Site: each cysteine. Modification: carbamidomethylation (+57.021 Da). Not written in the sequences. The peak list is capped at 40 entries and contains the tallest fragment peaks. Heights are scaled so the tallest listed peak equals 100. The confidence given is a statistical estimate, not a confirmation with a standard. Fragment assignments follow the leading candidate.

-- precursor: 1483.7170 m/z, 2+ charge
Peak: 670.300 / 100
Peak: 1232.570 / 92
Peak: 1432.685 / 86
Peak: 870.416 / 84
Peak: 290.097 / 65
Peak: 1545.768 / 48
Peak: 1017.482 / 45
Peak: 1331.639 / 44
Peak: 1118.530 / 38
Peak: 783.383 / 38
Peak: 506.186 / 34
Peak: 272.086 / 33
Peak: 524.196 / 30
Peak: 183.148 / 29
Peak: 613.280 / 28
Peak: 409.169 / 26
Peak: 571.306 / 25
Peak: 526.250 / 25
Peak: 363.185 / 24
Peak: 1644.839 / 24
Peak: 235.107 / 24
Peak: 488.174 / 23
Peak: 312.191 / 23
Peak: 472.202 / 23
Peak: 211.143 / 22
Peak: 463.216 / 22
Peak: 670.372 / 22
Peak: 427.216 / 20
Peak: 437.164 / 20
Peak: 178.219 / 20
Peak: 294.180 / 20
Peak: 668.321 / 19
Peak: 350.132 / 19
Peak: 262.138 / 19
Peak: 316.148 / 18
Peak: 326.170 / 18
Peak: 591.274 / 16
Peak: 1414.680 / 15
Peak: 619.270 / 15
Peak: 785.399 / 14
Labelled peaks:
y2 +DK	262.138
y3 +T	363.185
y4 +Y	526.250
y5 +S	613.280
y6 +G	670.300
y7 +L	783.383
y8 +S	870.416
y9 +F	1017.482
y10 +T	1118.530
y11 +N	1232.570
y12 +V	1331.639
y13 +T	1432.685
y14 +I	1545.768
y15 +V	1644.839
b3 +SSD	290.097
b4 +F	437.164
b5 +S	524.196
y13-H2O	1414.680
b3-H2O	272.086
b5-H2O	506.186
b6-H2O	619.270
a4	409.169
int. PI-CO	183.148
int. PI	211.143
int. FS	235.107
int. PIT-H2O	294.180
int. PIT	312.191
int. SID	316.148
int. IDP	326.170
int. SDF	350.132
int. DPIT	427.216
int. DFSI	463.216
int. PITSTA	571.306
Peptide: SSDFSIDPITSTAVITVNTFSLGSYTDK (prob. 99%)
Formula: C131H204N30O48
Theoretical neutral mass: 2965.4444 Da
Share of listed intensity explained: 90%
Source protein: Peptidase S41 (Fjoh_3843, A5FD68)
Protein positions: 345-372
Organism: Flavobacterium johnsoniae
Observed mass: 2965.419 Da
Order taken from the database: S1-D3, I6-A13, D27-K28

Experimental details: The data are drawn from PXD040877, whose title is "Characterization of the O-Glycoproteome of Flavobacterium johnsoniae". The origin of the sample is Flavobacterium johnsoniae UW101. Sample conditions: strain: UW101; material: soluble fraction; extract: SDS-PAGE gel bands, trypsin digest. Proteolysis was carried out with trypsin. The measurements were made on Orbitrap Fusion Lumos.